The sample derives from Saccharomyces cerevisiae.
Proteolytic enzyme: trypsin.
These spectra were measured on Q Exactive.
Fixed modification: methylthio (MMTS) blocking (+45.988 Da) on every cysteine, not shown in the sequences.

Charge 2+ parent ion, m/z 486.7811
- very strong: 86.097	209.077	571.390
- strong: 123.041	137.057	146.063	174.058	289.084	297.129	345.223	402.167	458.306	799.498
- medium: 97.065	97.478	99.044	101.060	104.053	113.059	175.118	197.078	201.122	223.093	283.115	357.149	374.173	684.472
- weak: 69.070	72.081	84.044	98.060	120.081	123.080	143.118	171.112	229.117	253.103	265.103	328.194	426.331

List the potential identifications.
[Acetyl]-MDIILGIR
Estimated probability: 99%

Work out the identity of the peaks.
86.10: imm(L/I)
104.05: imm(M)
143.12: int. LG-CO
146.06: a1
171.11: int. LG
174.06: b1
175.12: y1
201.12: int. DI-CO
229.12: int. DI
289.08: b2
328.19: y3-NH3
345.22: y3
374.17: a3
402.17: b3
458.31: y4
571.39: y5
684.47: y6
799.50: y7

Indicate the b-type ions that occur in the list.
b1, b2 and b3.